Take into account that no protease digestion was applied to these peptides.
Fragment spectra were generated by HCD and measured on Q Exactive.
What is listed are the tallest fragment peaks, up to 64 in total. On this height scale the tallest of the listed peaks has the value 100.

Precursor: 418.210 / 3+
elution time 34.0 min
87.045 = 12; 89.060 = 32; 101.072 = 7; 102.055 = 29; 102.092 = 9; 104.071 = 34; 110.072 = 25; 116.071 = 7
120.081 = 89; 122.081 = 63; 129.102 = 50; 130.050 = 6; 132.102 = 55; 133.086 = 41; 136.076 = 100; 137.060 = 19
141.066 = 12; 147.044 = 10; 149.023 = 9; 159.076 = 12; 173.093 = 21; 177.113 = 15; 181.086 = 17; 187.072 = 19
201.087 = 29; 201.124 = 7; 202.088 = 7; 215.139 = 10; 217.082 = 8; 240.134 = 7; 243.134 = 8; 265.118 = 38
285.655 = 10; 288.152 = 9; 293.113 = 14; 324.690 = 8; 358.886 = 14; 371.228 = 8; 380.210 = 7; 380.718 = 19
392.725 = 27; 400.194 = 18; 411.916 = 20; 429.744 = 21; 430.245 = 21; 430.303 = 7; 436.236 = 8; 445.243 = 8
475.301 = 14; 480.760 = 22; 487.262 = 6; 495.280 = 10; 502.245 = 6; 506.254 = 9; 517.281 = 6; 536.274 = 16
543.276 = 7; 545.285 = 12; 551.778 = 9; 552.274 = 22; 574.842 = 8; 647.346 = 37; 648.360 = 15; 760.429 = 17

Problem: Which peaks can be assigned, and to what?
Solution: y1-H2O+ = 102.06, y2-NH3++ = 116.07, Imm-Y = 136.08, a2+ = 265.12, b2+ = 293.11, y7++ = 380.72, int. GDAR = 400.19, y8-H2O++ = 436.24, y8++ = 445.24, y4+ = 475.30, y9++ = 480.76, y10-H2O++ = 536.27, y10++ = 545.29, y6+ = 647.35, y7+ = 760.43

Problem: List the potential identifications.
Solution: YEAELGDARKT
Confidence: 99%

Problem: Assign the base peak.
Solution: m/z 136.076 is Imm-Y: the immonium ion of tyrosine.

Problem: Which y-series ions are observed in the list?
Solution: y4, y6, y7, y8, y9 and y10.

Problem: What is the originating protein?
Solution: Prelamin-A/C (LMNA, P02545), residues 81 to 91.

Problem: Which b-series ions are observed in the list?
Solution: b2.